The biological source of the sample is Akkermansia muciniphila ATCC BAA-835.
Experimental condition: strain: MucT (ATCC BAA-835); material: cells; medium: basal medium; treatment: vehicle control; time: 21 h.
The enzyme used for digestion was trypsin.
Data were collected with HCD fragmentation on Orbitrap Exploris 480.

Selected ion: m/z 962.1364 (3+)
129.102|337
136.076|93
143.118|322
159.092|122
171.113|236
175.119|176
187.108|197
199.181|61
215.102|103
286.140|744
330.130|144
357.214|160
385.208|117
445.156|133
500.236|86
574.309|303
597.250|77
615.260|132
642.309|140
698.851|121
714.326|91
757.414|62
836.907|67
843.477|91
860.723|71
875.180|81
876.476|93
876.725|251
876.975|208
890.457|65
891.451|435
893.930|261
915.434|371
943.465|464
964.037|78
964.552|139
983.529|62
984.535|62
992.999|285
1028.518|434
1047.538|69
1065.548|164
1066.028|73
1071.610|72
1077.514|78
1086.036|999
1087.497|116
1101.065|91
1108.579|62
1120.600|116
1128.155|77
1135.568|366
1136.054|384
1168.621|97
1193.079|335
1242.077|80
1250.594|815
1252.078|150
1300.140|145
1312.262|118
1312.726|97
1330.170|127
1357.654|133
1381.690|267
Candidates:
  GLDVDDVDAVVNFELPRDPEDYVHR | 90%
Formula: C126H190N34O44
Calculated mass: 2883.3675 Da
Error: +6.9 ppm
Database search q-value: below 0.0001
Protein: RNA helicase (Amuc_0452, B2UNH8)
Protein's organism: Akkermansia muciniphila
Observed mass: 2883.387 Da
Ion assignments: 136.08 immonium Y, 143.12 a2, 171.11 b2, 175.12 y1, 187.11 int DV-CO, 215.10 int DV, 286.14 b3, 330.13 int DVD, 357.21 a4, 385.21 b4, 445.16 int DVDD, 500.24 b5, 574.31 y4, 597.25 b6-H2O, 615.26 b6, 642.31 y10++, 698.85 y11++, 714.33 b7, 836.91 y13++, 893.93 y14++, 915.43 y7, 943.47 y15++, 993.00 y16++, 1028.52 y17++, 1077.51 y18-NH3++, 1086.04 y18++, 1135.57 y19++, 1193.08 y20++, 1242.08 y21-NH3++, 1250.59 y21++, 1300.14 y22++, 1357.65 y23++